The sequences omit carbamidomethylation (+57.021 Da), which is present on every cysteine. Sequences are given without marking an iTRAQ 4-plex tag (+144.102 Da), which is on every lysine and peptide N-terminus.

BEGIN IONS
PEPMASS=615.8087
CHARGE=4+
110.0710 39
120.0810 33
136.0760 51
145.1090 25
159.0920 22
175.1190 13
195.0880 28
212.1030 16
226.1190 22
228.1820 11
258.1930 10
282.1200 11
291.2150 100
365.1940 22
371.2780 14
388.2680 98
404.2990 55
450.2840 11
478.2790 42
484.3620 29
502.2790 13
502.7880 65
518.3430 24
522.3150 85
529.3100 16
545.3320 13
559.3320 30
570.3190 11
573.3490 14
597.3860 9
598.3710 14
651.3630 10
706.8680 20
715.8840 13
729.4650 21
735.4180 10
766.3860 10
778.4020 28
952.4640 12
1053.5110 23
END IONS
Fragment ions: 175.12 = y1 +R, 522.32 = y4 +PHL, 766.39 = y6 +ED, 952.46 = y7 +W, 1053.51 = y8 +T, 365.19 = b2 +GY, 478.28 = b3 +I, 778.40 = b5 +WN, 450.28 = a3, 110.07 = immonium H, 136.08 = immonium Y, 159.09 = immonium W, 145.11 = tag ion
Peptide call: GYIWNYGALPQTWEDPHLR
Confidence: good, 90%
Matched intensity: 35% | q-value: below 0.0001 | Protein: Inorganic pyrophosphatase 2, mitochondrial (Ppa2, Q91VM9) | Location: 132-150 | Taxon: Mus musculus | Observed mass: 2459.206 Da

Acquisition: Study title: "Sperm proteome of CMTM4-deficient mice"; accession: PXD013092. The material is from Mus musculus. Protein cleavage by trypsin. Spectra from Q Exactive.